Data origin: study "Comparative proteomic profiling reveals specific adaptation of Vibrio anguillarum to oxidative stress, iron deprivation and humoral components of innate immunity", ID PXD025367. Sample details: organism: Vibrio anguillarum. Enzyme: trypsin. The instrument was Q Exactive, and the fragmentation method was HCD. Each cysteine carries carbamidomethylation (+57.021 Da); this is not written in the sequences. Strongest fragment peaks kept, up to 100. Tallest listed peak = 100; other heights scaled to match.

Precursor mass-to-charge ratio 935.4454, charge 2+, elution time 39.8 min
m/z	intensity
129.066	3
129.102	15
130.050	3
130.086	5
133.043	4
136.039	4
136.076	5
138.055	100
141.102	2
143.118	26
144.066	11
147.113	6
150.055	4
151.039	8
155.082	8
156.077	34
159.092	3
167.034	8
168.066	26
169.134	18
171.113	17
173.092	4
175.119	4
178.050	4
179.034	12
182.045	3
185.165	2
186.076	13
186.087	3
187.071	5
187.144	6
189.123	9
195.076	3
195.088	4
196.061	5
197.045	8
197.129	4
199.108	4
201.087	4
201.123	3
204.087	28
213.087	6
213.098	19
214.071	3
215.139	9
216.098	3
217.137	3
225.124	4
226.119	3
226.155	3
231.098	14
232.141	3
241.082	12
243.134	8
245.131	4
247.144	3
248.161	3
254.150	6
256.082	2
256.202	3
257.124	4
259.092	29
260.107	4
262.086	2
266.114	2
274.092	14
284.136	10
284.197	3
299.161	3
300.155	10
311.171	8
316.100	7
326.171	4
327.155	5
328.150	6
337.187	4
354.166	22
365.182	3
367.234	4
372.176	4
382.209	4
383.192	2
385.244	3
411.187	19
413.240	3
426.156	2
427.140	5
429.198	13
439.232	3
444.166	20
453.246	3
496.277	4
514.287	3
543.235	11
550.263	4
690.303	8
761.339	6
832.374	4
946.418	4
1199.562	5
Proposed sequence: EELGIEGPVNAAFVCAGH
Reliability: 0.99
Formula: C81H124N22O27S; Calculated mass: 1868.8727 Da; Explained intensity: 35%; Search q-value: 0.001; Measured neutral mass: 1868.876 Da; Stretches of unproven order: I5-E6, G7-V9
Marked peaks: 156.08 y1+, 259.09 b2+, 354.17 b3-H2O+, 444.17 y4+, 411.19 b4-H2O+, 213.10 y2+, 231.10 a2+, 429.20 b4+, 241.08 b2-H2O+, 543.24 y5+, 284.14 y3+, 300.16 ELG internal, 690.30 y6+, 311.17 PVN internal, 761.34 y7+, 254.15 GPV internal, 1199.56 y12+, 832.37 y8+, 257.12 NAA internal, 372.18 b3+, 946.42 y9+, 133.04 imm(C(cam)), 382.21 PVNA internal, 195.09 y2-H2O+, 284.20 LGI internal, 413.24 ELGI internal, 453.25 PVNAA internal, 383.19 EGPV internal, 426.16 y4-H2O+